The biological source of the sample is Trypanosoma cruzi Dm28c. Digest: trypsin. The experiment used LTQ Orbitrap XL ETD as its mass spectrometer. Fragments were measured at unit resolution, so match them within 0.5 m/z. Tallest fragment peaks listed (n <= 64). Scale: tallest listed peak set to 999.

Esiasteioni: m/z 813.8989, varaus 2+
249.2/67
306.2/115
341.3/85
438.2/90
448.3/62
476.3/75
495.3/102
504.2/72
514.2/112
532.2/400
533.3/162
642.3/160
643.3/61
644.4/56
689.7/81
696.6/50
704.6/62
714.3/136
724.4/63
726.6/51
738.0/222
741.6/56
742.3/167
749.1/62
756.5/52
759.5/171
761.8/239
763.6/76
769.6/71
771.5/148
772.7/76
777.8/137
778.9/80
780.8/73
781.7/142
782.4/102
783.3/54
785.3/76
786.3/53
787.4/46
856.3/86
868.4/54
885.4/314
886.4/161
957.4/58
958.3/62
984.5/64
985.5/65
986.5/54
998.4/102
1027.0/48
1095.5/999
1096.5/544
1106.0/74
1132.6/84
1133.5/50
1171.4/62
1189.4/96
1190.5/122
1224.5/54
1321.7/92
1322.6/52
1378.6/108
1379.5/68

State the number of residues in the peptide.
Its length is 15 residues.

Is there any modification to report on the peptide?
Yes, the peptide carries cyclisation to pyroglutamate on the N-terminus.

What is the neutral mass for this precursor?
First m/z − 1.00728, then × 2: 1625.783 Da.

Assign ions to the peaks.
m/z 341.3: y3 +PPK
m/z 438.2: y4 +P
m/z 495.3: y5 +G
m/z 642.3: y6 +F
m/z 771.5: y7 +E
m/z 885.4: y8 +N
m/z 998.4: y9 +I
m/z 1095.5: y10 +P
m/z 1224.5: y11 +E
m/z 1321.7: y12 +P
m/z 1378.6: y13 +G
m/z 689.7: y13++
m/z 249.2: b2 +[-17.0265]-QH
m/z 306.2: b3 +G
m/z 532.2: b5 +PE
m/z 742.3: b7 +PI
m/z 856.3: b8 +N
m/z 985.5: b9 +E
m/z 1132.6: b10 +F
m/z 1189.4: b11 +G
m/z 868.4: y8-NH3
m/z 514.2: b5-H2O
m/z 724.4: b7-H2O
m/z 1171.4: b11-H2O
m/z 504.2: a5
m/z 714.3: a7
m/z 957.4: a9
m/z 533.3: b5 M+1
m/z 643.3: y6 M+1
m/z 886.4: y8 M+1
m/z 1096.5: y10 M+1
m/z 1133.5: b10 M+1
m/z 1322.6: y12 M+1
m/z 1379.5: y13 M+1

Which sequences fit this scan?
[-17.0265]-QHGPEPINEFGPPPK
Match probability: 99%
Also possible: none close

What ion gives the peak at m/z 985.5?
The identity of the m/z 985.5 peak is b9: the first 9 residues (QHGPEPINE), charge 1+.

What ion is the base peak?
The ion observed at m/z 1095.5 is y10. It represents the last 10 residues (PINEFGPPPK), charge 1+.

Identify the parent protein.
C2 domain-containing protein (TCDM_02908, V5BQ87), residues 434 to 448.

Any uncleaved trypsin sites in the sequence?
No.